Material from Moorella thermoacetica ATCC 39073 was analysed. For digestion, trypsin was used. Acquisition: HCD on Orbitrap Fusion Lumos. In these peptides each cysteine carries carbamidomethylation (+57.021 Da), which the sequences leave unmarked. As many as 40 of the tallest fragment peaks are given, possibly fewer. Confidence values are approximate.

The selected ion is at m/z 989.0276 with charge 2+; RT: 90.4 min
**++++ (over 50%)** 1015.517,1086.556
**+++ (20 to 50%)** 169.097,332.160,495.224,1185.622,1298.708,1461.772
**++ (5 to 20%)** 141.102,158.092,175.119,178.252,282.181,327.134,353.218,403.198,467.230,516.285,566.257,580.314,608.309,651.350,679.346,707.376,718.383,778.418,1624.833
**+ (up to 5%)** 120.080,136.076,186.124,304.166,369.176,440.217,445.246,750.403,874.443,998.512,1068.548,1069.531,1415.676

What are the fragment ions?
175.119 y1 +R; 718.383 y7; 1015.517 y10 +PAE; 1086.556 y11 +A; 1185.622 y12 +V; 1298.708 y13 +L; 1461.772 y14 +Y; 1624.833 y15 +Y; 282.181 b3 +ALP; 353.218 b4 +A; 516.285 b5 +Y; 679.346 b6 +Y; 158.092 y1-NH3; 1068.548 y11-H2O; 1069.531 y11-NH3; 651.350 a6; 141.102 int PA-CO; 169.097 int PA; 327.134 int YY; 332.160 int PAY; 369.176 int APAE; 440.217 int YYL; 445.246 int LPAY; 495.224 int PAYY; 608.309 int PAYYL; 707.376 int PAYYLV; 136.076 Y immonium

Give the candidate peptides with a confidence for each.
ALPAYYLVAPAEASSNLAR 0.98

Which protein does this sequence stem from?
Glutamyl-tRNA(Gln) amidotransferase subunit A (gatA, Q2RGY4), residues 305 to 323; the same sequence is also encoded elsewhere (other genes: 1).

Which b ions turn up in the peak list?
b3, b4, b5 and b6.